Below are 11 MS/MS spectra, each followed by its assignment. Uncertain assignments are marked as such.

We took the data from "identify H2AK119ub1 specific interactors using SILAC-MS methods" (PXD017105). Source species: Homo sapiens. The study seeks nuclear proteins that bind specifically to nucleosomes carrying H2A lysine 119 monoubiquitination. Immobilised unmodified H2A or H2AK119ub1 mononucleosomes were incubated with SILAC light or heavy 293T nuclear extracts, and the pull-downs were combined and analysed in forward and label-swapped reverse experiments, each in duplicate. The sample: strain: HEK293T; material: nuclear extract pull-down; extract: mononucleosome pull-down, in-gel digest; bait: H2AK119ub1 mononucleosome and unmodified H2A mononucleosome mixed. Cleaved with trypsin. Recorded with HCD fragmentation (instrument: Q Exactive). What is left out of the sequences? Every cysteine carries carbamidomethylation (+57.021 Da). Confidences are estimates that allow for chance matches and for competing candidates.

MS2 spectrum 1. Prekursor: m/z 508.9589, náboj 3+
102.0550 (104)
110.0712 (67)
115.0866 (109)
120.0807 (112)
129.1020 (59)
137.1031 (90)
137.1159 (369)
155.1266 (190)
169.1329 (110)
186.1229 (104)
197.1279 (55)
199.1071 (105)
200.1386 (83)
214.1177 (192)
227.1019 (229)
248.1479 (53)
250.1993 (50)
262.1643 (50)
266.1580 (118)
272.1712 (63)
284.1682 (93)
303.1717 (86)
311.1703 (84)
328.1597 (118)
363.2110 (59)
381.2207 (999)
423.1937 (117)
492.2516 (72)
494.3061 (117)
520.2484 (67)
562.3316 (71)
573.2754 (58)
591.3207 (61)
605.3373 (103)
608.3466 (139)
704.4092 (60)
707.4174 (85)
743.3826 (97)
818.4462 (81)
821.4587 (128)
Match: IK[+8.0142]EEPVNVNIPEK[+8.0142] (99%)
Molecular formula: C55[13C]12H113N13[15N]4O22
Monoisotopic mass: 1523.8530 Da
Protein: Lysine-specific demethylase RSBN1L (RSBN1L, Q6PCB5)
Peak assignments:
102.0550 (104) "imm. E"
110.0712 (67) "?"
115.0866 (109) "?"
120.0807 (112) "?"
129.1020 (59) "?"
137.1031 (90) "?"
137.1159 (369) "y(1)-H2O"
155.1266 (190) "y(1)"
169.1329 (110) "PV-CO internal"
186.1229 (104) "VN-CO internal"
197.1279 (55) "PV internal"
199.1071 (105) "EP-CO internal"
200.1386 (83) "?"
214.1177 (192) "VN internal"
227.1019 (229) "EP internal"
248.1479 (53) "?"
250.1993 (50) "b(2)"
262.1643 (50) "?"
266.1580 (118) "y(2)-H2O"
272.1712 (63) "?"
284.1682 (93) "y(2)"
303.1717 (86) "b(5)++"
311.1703 (84) "PVN internal"
328.1597 (118) "NVN internal"
363.2110 (59) "y(3)-H2O"
381.2207 (999) "y(3)"
423.1937 (117) "?"
492.2516 (72) "K[+8.0142]EEP internal"
494.3061 (117) "y(4)"
520.2484 (67) "?"
562.3316 (71) "?"
573.2754 (58) "?"
591.3207 (61) "y(5)-NH3"
605.3373 (103) "b(5)"
608.3466 (139) "y(5)"
704.4092 (60) "b(6)"
707.4174 (85) "y(6)"
743.3826 (97) "?"
818.4462 (81) "b(7)"
821.4587 (128) "y(7)"

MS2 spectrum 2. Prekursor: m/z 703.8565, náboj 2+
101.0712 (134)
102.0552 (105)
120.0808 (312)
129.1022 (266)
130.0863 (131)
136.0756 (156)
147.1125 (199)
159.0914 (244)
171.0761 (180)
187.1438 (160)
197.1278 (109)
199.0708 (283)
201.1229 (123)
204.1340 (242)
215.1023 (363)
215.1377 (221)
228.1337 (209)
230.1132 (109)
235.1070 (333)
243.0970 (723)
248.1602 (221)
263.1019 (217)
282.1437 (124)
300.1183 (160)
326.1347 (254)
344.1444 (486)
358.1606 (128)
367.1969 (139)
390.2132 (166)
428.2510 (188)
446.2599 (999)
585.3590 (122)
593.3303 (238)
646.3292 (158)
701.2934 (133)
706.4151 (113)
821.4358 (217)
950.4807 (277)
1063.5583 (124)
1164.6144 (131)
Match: [+26.0157]-TDTLEDLFPTTK (75%)
Peak assignments:
101.0712 (134) "?"
102.0552 (105) "imm. E"
120.0808 (312) "imm. F"
129.1022 (266) "y(1)-H2O"
130.0863 (131) "y(1)-NH3"
136.0756 (156) "?"
147.1125 (199) "y(1)"
159.0914 (244) "?"
171.0761 (180) "?"
187.1438 (160) "TL-CO internal"
197.1278 (109) "TL-H2O internal"
199.0708 (283) "?"
201.1229 (123) "?"
204.1340 (242) "?"
215.1023 (363) "a(2)"
215.1377 (221) "TL internal"
228.1337 (209) "?"
230.1132 (109) "?"
235.1070 (333) "?"
243.0970 (723) "b(2)"
248.1602 (221) "y(2)"
263.1019 (217) "?"
282.1437 (124) "?"
300.1183 (160) "?"
326.1347 (254) "b(3)-H2O"
344.1444 (486) "b(3)"
358.1606 (128) "LED internal"
367.1969 (139) "?"
390.2132 (166) "?"
428.2510 (188) "y(4)-H2O"
446.2599 (999) "y(4)"
585.3590 (122) "?"
593.3303 (238) "y(5)"
646.3292 (158) "?"
701.2934 (133) "b(6)"
706.4151 (113) "y(6)"
821.4358 (217) "y(7)"
950.4807 (277) "y(8)"
1063.5583 (124) "y(9)"
1164.6144 (131) "y(10)"

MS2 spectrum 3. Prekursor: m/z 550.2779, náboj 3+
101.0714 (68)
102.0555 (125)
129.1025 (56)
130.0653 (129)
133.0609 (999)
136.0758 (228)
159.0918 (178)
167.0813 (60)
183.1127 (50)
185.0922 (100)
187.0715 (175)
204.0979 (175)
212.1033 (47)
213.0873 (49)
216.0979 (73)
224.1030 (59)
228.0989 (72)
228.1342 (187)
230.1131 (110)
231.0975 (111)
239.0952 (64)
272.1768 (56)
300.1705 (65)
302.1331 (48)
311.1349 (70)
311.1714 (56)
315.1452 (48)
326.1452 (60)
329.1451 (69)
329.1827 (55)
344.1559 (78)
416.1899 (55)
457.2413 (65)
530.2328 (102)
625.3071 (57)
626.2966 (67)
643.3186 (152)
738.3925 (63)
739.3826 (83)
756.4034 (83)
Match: INTQWLLTSGTTEAN (99%)
Molecular formula: C71H113N19O26
Monoisotopic mass: 1647.8104 Da
Protein: Streptavidin (P22629)
Peak assignments:
101.0714 (68) "imm. Q"
102.0555 (125) "imm. E"
129.1025 (56) "?"
130.0653 (129) "?"
133.0609 (999) "y(1)"
136.0758 (228) "?"
159.0918 (178) "imm. W"
167.0813 (60) "?"
183.1127 (50) "?"
185.0922 (100) "?"
187.0715 (175) "y(2)-NH3"
204.0979 (175) "y(2)"
212.1033 (47) "TQ-H2O internal"
213.0873 (49) "TE-H2O internal"
216.0979 (73) "NT internal"
224.1030 (59) "?"
228.0989 (72) "?"
228.1342 (187) "b(2)"
230.1131 (110) "TQ internal"
231.0975 (111) "TE internal"
239.0952 (64) "?"
272.1768 (56) "WL-CO internal"
300.1705 (65) "WL internal"
302.1331 (48) "TEA internal"
311.1349 (70) "?"
311.1714 (56) "b(3)-H2O"
315.1452 (48) "QW internal"
326.1452 (60) "NTQ-H2O internal"
329.1451 (69) "?"
329.1827 (55) "b(3)"
344.1559 (78) "NTQ internal"
416.1899 (55) "TQW internal"
457.2413 (65) "b(4)"
530.2328 (102) "NTQW internal"
625.3071 (57) "b(5)-H2O"
626.2966 (67) "b(5)-NH3"
643.3186 (152) "b(5)"
738.3925 (63) "b(6)-H2O"
739.3826 (83) "b(6)-NH3"
756.4034 (83) "b(6)"

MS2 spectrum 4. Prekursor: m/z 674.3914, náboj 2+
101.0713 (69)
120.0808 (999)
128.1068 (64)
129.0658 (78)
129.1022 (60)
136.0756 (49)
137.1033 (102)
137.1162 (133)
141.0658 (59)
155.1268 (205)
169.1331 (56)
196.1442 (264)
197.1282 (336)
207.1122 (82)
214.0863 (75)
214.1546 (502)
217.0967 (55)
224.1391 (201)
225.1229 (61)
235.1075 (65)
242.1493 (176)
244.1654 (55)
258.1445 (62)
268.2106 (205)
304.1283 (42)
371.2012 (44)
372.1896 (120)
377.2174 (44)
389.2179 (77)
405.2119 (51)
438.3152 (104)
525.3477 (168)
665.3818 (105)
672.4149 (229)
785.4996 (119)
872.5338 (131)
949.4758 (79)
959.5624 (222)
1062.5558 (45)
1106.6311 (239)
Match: QLFSSLFSGILK[+8.0142] (99%)
Molecular formula: C58[13C]6H102N12[15N]2O17
Monoisotopic mass: 1346.7689 Da
Protein: DNA-dependent protein kinase catalytic subunit (PRKDC, P78527)
Peak assignments:
101.0713 (69) "a(1)"
120.0808 (999) "imm. F"
128.1068 (64) "?"
129.0658 (78) "?"
129.1022 (60) "?"
136.0756 (49) "?"
137.1033 (102) "?"
137.1162 (133) "y(1)-H2O"
141.0658 (59) "?"
155.1268 (205) "y(1)"
169.1331 (56) "?"
196.1442 (264) "?"
197.1282 (336) "?"
207.1122 (82) "FS-CO internal"
214.0863 (75) "?"
214.1546 (502) "a(2)"
217.0967 (55) "FS-H2O internal"
224.1391 (201) "b(2)-H2O"
225.1229 (61) "b(2)-NH3"
235.1075 (65) "FS internal"
242.1493 (176) "b(2)"
244.1654 (55) "?"
258.1445 (62) "SGI internal"
268.2106 (205) "y(2)"
304.1283 (42) "?"
371.2012 (44) "?"
372.1896 (120) "b(3)-NH3"
377.2174 (44) "?"
389.2179 (77) "b(3)"
405.2119 (51) "LFSG internal"
438.3152 (104) "y(4)"
525.3477 (168) "y(5)"
665.3818 (105) "p-H2O++"
672.4149 (229) "y(6)"
785.4996 (119) "y(7)"
872.5338 (131) "y(8)"
949.4758 (79) "b(9)-H2O"
959.5624 (222) "y(9)"
1062.5558 (45) "b(10)-H2O"
1106.6311 (239) "y(10)"

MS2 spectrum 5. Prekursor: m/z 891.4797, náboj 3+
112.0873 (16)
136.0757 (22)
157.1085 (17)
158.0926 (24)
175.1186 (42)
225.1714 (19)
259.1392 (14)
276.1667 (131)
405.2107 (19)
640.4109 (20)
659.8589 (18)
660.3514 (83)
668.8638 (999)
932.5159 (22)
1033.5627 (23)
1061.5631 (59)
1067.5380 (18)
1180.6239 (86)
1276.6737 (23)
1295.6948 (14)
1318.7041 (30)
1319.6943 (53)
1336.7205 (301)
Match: no reliable match

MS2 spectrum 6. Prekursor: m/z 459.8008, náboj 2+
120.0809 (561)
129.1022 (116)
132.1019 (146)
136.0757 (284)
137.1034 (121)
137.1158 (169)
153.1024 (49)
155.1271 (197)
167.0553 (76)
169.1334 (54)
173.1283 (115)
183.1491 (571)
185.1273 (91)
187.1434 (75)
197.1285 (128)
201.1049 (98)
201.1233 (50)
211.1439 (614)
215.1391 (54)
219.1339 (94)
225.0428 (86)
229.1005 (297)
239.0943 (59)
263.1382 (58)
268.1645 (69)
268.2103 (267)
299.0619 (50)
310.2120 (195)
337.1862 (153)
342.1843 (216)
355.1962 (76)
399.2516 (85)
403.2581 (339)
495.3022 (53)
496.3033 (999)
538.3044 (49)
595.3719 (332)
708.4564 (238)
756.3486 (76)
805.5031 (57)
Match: LPLVPMLK[+8.0142] (99%)
Molecular formula: C38[13C]6H79N7[15N]2O9S
Monoisotopic mass: 917.5863 Da
Protein: TATA box-binding protein-associated factor RNA polymerase I subunit C (TAF1C, Q15572)
Peak assignments:
120.0809 (561) "?"
129.1022 (116) "?"
132.1019 (146) "?"
136.0757 (284) "?"
137.1034 (121) "?"
137.1158 (169) "y(1)-H2O"
153.1024 (49) "?"
155.1271 (197) "y(1)"
167.0553 (76) "?"
169.1334 (54) "VP-CO internal"
173.1283 (115) "?"
183.1491 (571) "a(2)"
185.1273 (91) "?"
187.1434 (75) "?"
197.1285 (128) "VP internal"
201.1049 (98) "PM-CO internal"
201.1233 (50) "?"
211.1439 (614) "b(2)"
215.1391 (54) "?"
219.1339 (94) "?"
225.0428 (86) "?"
229.1005 (297) "PM internal"
239.0943 (59) "?"
263.1382 (58) "?"
268.1645 (69) "?"
268.2103 (267) "y(2)"
299.0619 (50) "?"
310.2120 (195) "PLV internal"
337.1862 (153) "?"
342.1843 (216) "PML internal"
355.1962 (76) "?"
399.2516 (85) "y(3)"
403.2581 (339) "y(7)++"
495.3022 (53) "?"
496.3033 (999) "y(4)"
538.3044 (49) "PLVPM internal"
595.3719 (332) "y(5)"
708.4564 (238) "y(6)"
756.3486 (76) "?"
805.5031 (57) "y(7)"

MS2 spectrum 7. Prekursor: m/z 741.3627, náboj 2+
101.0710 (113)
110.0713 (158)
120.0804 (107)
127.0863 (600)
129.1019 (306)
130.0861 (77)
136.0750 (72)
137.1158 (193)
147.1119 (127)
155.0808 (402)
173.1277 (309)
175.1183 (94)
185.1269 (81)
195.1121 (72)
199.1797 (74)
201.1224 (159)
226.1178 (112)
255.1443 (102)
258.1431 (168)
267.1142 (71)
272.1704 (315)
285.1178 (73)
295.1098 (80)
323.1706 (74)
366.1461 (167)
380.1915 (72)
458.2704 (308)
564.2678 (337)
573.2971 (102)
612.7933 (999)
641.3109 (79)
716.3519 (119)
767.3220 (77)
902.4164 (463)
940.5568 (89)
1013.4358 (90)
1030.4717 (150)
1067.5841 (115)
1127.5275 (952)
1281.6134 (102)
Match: SLGPPQGEE[+14.0157]DSVPR (85%)
Molecular formula: C62H100N18O24
Monoisotopic mass: 1480.7158 Da
Protein: DNA-dependent protein kinase catalytic subunit (PRKDC, P78527)
Peak assignments:
101.0710 (113) "imm. Q"
110.0713 (158) "?"
120.0804 (107) "?"
127.0863 (600) "GP-CO internal"
129.1019 (306) "?"
130.0861 (77) "?"
136.0750 (72) "?"
137.1158 (193) "?"
147.1119 (127) "?"
155.0808 (402) "GP internal"
173.1277 (309) "a(2)"
175.1183 (94) "y(1)"
185.1269 (81) "?"
195.1121 (72) "PP internal"
199.1797 (74) "?"
201.1224 (159) "b(2)"
226.1178 (112) "PQ internal"
255.1443 (102) "y(2)-NH3"
258.1431 (168) "b(3)"
267.1142 (71) "?"
272.1704 (315) "y(2)"
285.1178 (73) "?"
295.1098 (80) "?"
323.1706 (74) "PPQ internal"
366.1461 (167) "?"
380.1915 (72) "GPPQ internal"
458.2704 (308) "y(4)"
564.2678 (337) "y(10)++"
573.2971 (102) "y(5)"
612.7933 (999) "y(11)++"
641.3109 (79) "?"
716.3519 (119) "y(6)"
767.3220 (77) "?"
902.4164 (463) "y(8)"
940.5568 (89) "?"
1013.4358 (90) "?"
1030.4717 (150) "y(9)"
1067.5841 (115) "?"
1127.5275 (952) "y(10)"
1281.6134 (102) "?"

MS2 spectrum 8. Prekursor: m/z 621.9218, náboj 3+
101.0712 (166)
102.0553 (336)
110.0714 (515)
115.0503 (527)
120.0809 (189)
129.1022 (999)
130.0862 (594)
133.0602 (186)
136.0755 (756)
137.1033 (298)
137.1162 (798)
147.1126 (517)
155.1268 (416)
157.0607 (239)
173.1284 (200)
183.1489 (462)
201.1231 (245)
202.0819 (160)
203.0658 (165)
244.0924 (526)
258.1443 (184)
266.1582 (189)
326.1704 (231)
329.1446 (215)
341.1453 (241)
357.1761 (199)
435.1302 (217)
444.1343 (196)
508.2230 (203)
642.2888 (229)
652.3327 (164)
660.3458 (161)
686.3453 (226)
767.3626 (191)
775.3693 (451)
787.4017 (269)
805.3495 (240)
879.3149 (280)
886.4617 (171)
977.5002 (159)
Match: GGSDDSSKDPIDVNYEK with a calcium ion in place of two protons (+37.947 Da) (unlocalised) (40%)
Peak assignments:
101.0712 (166) "?"
102.0553 (336) "imm. E"
110.0714 (515) "?"
115.0503 (527) "b(2)"
120.0809 (189) "?"
129.1022 (999) "y(1)-H2O"
130.0862 (594) "y(1)-NH3"
133.0602 (186) "?"
136.0755 (756) "imm. Y"
137.1033 (298) "?"
137.1162 (798) "?"
147.1126 (517) "y(1)"
155.1268 (416) "?"
157.0607 (239) "?"
173.1284 (200) "?"
183.1489 (462) "?"
201.1231 (245) "?"
202.0819 (160) "b(3)"
203.0658 (165) "?"
244.0924 (526) "?"
258.1443 (184) "y(2)-H2O"
266.1582 (189) "?"
326.1704 (231) "DPI internal"
329.1446 (215) "DVN internal"
341.1453 (241) "?"
357.1761 (199) "?"
435.1302 (217) "b(9)-H2O++"
444.1343 (196) "b(9)++"
508.2230 (203) "?"
642.2888 (229) "?"
652.3327 (164) "y(5)"
660.3458 (161) "?"
686.3453 (226) "?"
767.3626 (191) "y(6)"
775.3693 (451) "?"
787.4017 (269) "?"
805.3495 (240) "?"
879.3149 (280) "?"
886.4617 (171) "?"
977.5002 (159) "y(8)"

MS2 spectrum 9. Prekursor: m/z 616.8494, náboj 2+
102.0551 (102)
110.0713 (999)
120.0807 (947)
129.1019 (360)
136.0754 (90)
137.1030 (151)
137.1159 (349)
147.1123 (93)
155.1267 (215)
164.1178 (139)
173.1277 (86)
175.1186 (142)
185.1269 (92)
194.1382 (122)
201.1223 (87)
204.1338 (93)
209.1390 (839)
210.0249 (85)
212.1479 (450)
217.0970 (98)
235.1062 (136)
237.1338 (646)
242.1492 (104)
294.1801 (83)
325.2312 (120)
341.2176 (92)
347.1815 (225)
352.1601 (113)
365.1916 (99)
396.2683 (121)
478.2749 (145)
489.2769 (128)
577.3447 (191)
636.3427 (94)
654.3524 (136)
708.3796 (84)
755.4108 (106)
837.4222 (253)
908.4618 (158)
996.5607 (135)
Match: HVQLVMEAIGK[+8.0142] (99%)
Molecular formula: C48[13C]6H93N13[15N]2O15S
Monoisotopic mass: 1231.6838 Da
Protein: RRP12-like protein (RRP12, Q5JTH9)
Peak assignments:
102.0551 (102) "imm. E"
110.0713 (999) "imm. H"
120.0807 (947) "?"
129.1019 (360) "?"
136.0754 (90) "?"
137.1030 (151) "?"
137.1159 (349) "y(1)-H2O"
147.1123 (93) "?"
155.1267 (215) "y(1)"
164.1178 (139) "?"
173.1277 (86) "?"
175.1186 (142) "?"
185.1269 (92) "AI internal"
194.1382 (122) "y(2)-H2O"
201.1223 (87) "?"
204.1338 (93) "?"
209.1390 (839) "a(2)"
210.0249 (85) "?"
212.1479 (450) "y(2)"
217.0970 (98) "?"
235.1062 (136) "?"
237.1338 (646) "b(2)"
242.1492 (104) "QL internal"
294.1801 (83) "?"
325.2312 (120) "y(3)"
341.2176 (92) "VQL internal"
347.1815 (225) "b(3)-H2O"
352.1601 (113) "?"
365.1916 (99) "b(3)"
396.2683 (121) "y(4)"
478.2749 (145) "b(4)"
489.2769 (128) "?"
577.3447 (191) "b(5)"
636.3427 (94) "?"
654.3524 (136) "?"
708.3796 (84) "b(6)"
755.4108 (106) "y(7)"
837.4222 (253) "b(7)"
908.4618 (158) "b(8)"
996.5607 (135) "y(9)"

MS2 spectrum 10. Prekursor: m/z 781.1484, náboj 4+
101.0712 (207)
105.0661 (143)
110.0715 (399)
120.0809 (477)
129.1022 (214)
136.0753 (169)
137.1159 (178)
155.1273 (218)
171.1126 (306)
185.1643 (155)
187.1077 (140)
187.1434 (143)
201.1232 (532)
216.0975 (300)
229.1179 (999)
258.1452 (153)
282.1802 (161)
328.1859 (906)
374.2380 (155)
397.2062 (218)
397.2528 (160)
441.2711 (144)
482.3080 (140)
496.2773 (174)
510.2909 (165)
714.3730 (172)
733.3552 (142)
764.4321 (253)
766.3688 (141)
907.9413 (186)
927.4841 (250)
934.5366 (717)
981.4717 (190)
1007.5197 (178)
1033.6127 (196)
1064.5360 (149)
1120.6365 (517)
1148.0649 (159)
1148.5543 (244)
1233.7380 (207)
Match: LGVSQQTIFSVFHNDAAELHNVTTDLEK[+8.0142] (90%)
Molecular formula: C131[13C]6H213N35[15N]2O46
Monoisotopic mass: 3120.5607 Da
Protein: DNA ligase 4 (LIG4, P49917)
Peak assignments:
101.0712 (207) "imm. Q"
105.0661 (143) "?"
110.0715 (399) "imm. H"
120.0809 (477) "imm. F"
129.1022 (214) "?"
136.0753 (169) "?"
137.1159 (178) "y(1)-H2O"
155.1273 (218) "y(1)"
171.1126 (306) "b(2)"
185.1643 (155) "?"
187.1077 (140) "?"
187.1434 (143) "?"
201.1232 (532) "?"
216.0975 (300) "?"
229.1179 (999) "?"
258.1452 (153) "?"
282.1802 (161) "?"
328.1859 (906) "?"
374.2380 (155) "?"
397.2062 (218) "?"
397.2528 (160) "y(3)"
441.2711 (144) "?"
482.3080 (140) "?"
496.2773 (174) "?"
510.2909 (165) "?"
714.3730 (172) "b(7)"
733.3552 (142) "?"
764.4321 (253) "?"
766.3688 (141) "?"
907.9413 (186) "y(16)++"
927.4841 (250) "y(8)"
934.5366 (717) "?"
981.4717 (190) "y(17)++"
1007.5197 (178) "?"
1033.6127 (196) "?"
1064.5360 (149) "y(9)"
1120.6365 (517) "?"
1148.0649 (159) "y(20)++"
1148.5543 (244) "?"
1233.7380 (207) "?"

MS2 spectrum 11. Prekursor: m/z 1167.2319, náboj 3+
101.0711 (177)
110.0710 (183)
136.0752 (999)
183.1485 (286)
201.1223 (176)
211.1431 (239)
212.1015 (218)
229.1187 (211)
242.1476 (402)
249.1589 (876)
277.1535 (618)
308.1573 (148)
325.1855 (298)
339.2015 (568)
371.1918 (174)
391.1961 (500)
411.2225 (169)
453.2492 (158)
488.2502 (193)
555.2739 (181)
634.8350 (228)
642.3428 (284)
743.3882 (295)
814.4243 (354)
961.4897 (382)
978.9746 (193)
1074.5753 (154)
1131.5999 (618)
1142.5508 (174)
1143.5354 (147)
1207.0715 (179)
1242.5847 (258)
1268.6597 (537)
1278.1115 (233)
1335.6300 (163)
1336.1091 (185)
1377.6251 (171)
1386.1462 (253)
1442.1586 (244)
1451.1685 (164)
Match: YLNPLQTDAAENNVCDINSVHGLFATGTIEGR[+10.0083] (99%)
Molecular formula: C143[13C]6H233N39[15N]4O52S
Monoisotopic mass: 3498.6713 Da
Protein: Nucleolar protein 10 (NOL10, Q9BSC4)
Peak assignments:
101.0711 (177) "imm. Q"
110.0710 (183) "imm. H"
136.0752 (999) "imm. Y"
183.1485 (286) "PL-CO internal"
201.1223 (176) "DI-CO internal"
211.1431 (239) "PL internal"
212.1015 (218) "NP internal"
229.1187 (211) "DI internal"
242.1476 (402) "y(2)"
249.1589 (876) "a(2)"
277.1535 (618) "b(2)"
308.1573 (148) "?"
325.1855 (298) "LNP internal"
339.2015 (568) "PLQ internal"
371.1918 (174) "y(3)"
391.1961 (500) "b(3)"
411.2225 (169) "?"
453.2492 (158) "?"
488.2502 (193) "b(4)"
555.2739 (181) "PLQTD internal"
634.8350 (228) "y(12)++"
642.3428 (284) "y(6)"
743.3882 (295) "y(7)"
814.4243 (354) "y(8)"
961.4897 (382) "y(9)"
978.9746 (193) "y(18)++"
1074.5753 (154) "y(10)"
1131.5999 (618) "y(11)"
1142.5508 (174) "y(21)++"
1143.5354 (147) "?"
1207.0715 (179) "y(22)++"
1242.5847 (258) "y(23)++"
1268.6597 (537) "y(12)"
1278.1115 (233) "y(24)++"
1335.6300 (163) "y(25)++"
1336.1091 (185) "?"
1377.6251 (171) "y(26)-NH3++"
1386.1462 (253) "y(26)++"
1442.1586 (244) "?"
1451.1685 (164) "?"